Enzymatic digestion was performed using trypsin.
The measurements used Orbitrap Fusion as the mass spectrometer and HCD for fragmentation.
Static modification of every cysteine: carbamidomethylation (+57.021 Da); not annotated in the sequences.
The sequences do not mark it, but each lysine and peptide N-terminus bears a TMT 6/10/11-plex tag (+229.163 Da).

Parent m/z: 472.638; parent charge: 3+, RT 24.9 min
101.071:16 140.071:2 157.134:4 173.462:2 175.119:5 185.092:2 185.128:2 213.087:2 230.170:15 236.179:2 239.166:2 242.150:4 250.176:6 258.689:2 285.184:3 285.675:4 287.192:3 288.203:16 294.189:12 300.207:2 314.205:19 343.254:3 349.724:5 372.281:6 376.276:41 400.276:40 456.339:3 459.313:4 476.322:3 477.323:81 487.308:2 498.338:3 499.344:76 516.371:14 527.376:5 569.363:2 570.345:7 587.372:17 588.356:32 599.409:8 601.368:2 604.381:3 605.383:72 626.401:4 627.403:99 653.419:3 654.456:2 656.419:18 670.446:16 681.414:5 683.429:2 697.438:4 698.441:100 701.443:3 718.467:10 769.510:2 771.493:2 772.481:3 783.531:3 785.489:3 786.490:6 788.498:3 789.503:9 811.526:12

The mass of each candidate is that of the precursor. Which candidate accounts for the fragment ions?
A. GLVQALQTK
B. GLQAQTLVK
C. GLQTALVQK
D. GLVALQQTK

Which one? A, GLVQALQTK.

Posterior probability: 0.99
Identified fragments:
  101.071 immonium Q
  157.134 internal AL-CO
  185.128 internal AL
  230.170 intact tag
  239.166 y2++
  242.150 internal LQ
  287.192 b1
  294.189 y3-H2O++
  372.281 a2
  376.276 y1
  400.276 b2
  459.313 y2-H2O
  477.323 y2
  499.344 b3
  587.372 y3-H2O
  588.356 y3-NH3
  599.409 a4
  605.383 y3
  627.403 b4
  670.446 a5
  681.414 b5-NH3
  698.441 b5
  701.443 y4-NH3
  718.467 y4
  771.493 y5-H2O
  772.481 y5-NH3
  783.531 a6
  789.503 y5
  811.526 b6